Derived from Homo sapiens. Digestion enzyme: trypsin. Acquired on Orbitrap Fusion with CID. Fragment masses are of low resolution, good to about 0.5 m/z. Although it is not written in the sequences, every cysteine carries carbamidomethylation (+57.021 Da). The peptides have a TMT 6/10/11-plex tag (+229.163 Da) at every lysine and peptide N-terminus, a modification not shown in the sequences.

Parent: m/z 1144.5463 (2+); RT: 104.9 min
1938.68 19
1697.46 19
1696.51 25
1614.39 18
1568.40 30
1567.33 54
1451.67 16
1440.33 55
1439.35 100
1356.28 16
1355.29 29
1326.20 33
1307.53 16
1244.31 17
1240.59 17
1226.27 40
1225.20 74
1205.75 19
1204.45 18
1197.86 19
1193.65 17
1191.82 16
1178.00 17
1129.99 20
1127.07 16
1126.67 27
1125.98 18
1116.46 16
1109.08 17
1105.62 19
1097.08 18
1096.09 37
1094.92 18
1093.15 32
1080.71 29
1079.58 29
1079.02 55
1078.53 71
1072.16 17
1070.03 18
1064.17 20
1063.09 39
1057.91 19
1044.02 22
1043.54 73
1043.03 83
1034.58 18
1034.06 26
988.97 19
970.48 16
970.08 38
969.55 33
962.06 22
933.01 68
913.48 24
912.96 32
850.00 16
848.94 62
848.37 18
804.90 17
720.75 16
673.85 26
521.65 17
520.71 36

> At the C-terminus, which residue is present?
Residue: leucine or isoleucine (L/I).

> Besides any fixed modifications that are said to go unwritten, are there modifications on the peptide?
Affirmative: oxidation on M15.

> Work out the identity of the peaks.
1439.35	b10
1225.20	b8
933.01	b6
848.94	y7
1079.02	b7-NH3
1440.33	b10 iso1
1567.33	b11
1226.27	b8 iso1
1063.09	y9
1096.09	b7
1326.20	b9
1568.40	b11 iso1
1355.29	y11
1696.51	b12
962.06	y8
1064.17	y9 iso1
1697.46	b12 iso1
1938.68	b14
1097.08	b7 iso1
1614.39	y13
804.90	b5
1356.28	y11 iso1
850.00	y7 iso1

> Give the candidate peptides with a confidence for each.
SDLEMQYETLQEELM[Oxidation]AL
Confidence: high, 99%

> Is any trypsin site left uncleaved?
Zero.

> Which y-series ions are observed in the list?
y7, y8, y9, y11 and y13.

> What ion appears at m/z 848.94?
Assignment for m/z 848.94: y7, i.e. the last 7 residues (QEELMAL), charge 1+.

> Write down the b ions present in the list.
b5, b6, b7, b8, b9, b10, b11, b12 and b14.